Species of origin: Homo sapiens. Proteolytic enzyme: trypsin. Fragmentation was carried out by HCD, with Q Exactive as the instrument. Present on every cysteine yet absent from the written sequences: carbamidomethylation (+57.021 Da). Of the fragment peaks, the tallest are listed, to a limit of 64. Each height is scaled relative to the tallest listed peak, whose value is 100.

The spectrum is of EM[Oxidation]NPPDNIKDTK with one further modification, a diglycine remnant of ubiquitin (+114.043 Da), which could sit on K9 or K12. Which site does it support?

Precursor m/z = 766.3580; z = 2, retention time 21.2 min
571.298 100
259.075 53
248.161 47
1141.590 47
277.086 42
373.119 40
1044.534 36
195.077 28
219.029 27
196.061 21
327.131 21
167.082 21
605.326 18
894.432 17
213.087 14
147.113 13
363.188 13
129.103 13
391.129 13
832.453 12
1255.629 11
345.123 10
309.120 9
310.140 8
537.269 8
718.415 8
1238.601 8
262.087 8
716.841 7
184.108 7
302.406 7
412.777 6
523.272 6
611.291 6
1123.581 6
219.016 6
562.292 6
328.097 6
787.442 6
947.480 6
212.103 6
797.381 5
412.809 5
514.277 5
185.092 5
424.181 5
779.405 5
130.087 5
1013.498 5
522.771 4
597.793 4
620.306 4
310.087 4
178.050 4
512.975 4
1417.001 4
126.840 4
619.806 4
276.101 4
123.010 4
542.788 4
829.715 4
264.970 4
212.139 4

The peptide is EM[Oxidation]NPPDNIK[GG]DTK, with the modification on K9. The site that agrees with y1 at 147.113, y2 at 248.161 and y3 at 363.188 is K9 and not K12.

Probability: 0.99
Peaks accounted for: {"y1-H2O": 129.103, "y1-NH3": 130.087, "y1": 147.113, "internal NP-CO": 184.108, "internal NP": 212.103, "b2-CH4SO": 213.087, "y2": 248.161, "b2-H2O": 259.075, "internal M[Oxidation]N": 262.087, "b2": 277.086, "internal PPD": 310.140, "b3-CH4SO": 327.131, "y3": 363.188, "b3-H2O": 373.119, "b3": 391.129, "b4-CH4SO": 424.181, "y8++": 522.771, "internal PPDNI": 537.269, "y9-H2O++": 562.292, "y9++": 571.298, "y4": 605.326, "y10-NH3++": 619.806, "y10-NH3++ iso1": 620.306, "y5": 718.415, "internal PPDNIK[GG]": 779.405, "internal PDNIK[GG]D": 797.381, "y6": 832.453, "y7": 947.480, "y8": 1044.534, "y9-H2O": 1123.581, "y9": 1141.590, "y10-NH3": 1238.601, "y10": 1255.629}